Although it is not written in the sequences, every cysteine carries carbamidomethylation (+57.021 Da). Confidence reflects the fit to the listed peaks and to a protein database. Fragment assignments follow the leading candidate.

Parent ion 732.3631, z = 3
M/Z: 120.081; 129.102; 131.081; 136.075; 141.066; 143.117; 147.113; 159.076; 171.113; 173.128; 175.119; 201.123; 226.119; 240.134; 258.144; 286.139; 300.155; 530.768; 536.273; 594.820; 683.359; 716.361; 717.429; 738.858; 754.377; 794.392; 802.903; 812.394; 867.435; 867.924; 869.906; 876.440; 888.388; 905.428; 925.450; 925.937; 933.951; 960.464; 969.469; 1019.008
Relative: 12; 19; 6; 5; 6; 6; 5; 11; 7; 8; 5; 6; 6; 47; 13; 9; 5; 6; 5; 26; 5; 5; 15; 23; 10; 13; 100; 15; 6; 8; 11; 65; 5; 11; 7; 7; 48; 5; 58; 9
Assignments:
* 147.113 = y1
* 717.429 = y6
* 594.820 = y10(2+)
* 754.377 = y13(2+)
* 802.903 = y14(2+)
* 876.440 = y15(2+)
* 933.951 = y16(2+)
* 969.469 = y17(2+)
* 1019.008 = y18(2+)
* 159.076 = b2
* 258.144 = b3
* 129.102 = y1-H2O
* 794.392 = y14-NH3(2+)
* 867.435 = y15-H2O(2+)
* 867.924 = y15-NH3(2+)
* 960.464 = y17-H2O(2+)
* 141.066 = b2-H2O
* 240.134 = b3-H2O
* 131.081 = a2
* 143.117 = internal-VA-CO
* 171.113 = internal-VA
* 173.128 = internal-TV-CO
* 201.123 = internal-TV
* 286.139 = internal-VAD
* 120.081 = immonium F
Call: GTVADFPGFDERADAETLRK (probable)
Modified residues: none | Molecular formula: C95H147N27O33 | Mass error: +0.9 ppm | Share of listed intensity explained: 81% | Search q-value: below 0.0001 | Neutral mass: 2194.067 Da

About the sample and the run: The protease here was trypsin. The instrument was Orbitrap Exploris 480.